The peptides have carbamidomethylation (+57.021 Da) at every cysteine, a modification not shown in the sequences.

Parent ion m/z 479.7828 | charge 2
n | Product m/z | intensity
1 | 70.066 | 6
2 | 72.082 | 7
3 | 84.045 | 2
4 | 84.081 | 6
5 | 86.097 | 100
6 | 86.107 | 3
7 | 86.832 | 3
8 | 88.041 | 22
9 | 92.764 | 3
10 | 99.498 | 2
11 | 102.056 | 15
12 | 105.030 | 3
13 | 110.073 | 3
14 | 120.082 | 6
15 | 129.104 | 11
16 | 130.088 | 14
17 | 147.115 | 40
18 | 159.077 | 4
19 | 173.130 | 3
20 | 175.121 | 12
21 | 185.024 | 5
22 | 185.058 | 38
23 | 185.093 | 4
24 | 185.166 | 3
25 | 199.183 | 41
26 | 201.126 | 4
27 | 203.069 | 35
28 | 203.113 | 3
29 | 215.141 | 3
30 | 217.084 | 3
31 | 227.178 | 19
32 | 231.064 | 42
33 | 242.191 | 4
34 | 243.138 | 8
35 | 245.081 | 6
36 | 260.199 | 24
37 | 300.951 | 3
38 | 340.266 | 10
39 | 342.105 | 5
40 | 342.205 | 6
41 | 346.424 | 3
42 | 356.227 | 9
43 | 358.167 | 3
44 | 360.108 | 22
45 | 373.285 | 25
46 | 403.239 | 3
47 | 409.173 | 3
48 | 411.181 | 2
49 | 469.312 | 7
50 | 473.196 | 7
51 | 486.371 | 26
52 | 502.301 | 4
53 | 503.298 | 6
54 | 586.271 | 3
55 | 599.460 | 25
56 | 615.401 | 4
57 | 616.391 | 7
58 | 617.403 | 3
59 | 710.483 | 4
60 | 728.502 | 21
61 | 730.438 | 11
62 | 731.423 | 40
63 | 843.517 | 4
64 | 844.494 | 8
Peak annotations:
* 147.12 = y1
* 260.20 = y2
* 373.29 = y3
* 486.37 = y4
* 599.46 = y5
* 728.50 = y6
* 843.52 = y7
* 231.06 = b2
* 360.11 = b3
* 473.20 = b4
* 586.27 = b5
* 129.10 = y1-H2O
* 130.09 = y1-NH3
* 242.19 = y2-H2O
* 710.48 = y6-H2O
* 88.04 = a1
* 203.07 = a2
* 199.18 = internal LI-CO
* 215.14 = internal EL-CO
* 217.08 = internal DE-CO
* 227.18 = internal LI
* 243.14 = internal EL
* 245.08 = internal DE
* 340.27 = internal LIL
* 358.17 = internal DEL
* 469.31 = internal ELIL
* 84.05 = immonium E-H2O
* 84.08 = immonium K-NH3
* 86.10 = immonium L/I
* 102.06 = immonium E
Interpretation: DDELILIK
Estimated confidence: 99%
Modifications: none
Elemental formula: C43H75N9O15
Calculated mass: 957.5383 Da
Share of listed intensity explained: 71%
From protein: T-complex protein 1 subunit alpha (TCP1, P17987)
Residues: 358-365
Termini: one end was not made by the enzyme
Stretches of unproven order: none

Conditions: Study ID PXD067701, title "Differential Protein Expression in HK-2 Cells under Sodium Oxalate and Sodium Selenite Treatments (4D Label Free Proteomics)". Derived from Homo sapiens. Recorded for this sample: strain: HK-2; material: cells. Proteins were digested with trypsin. Run on Q Exactive, fragmented with HCD.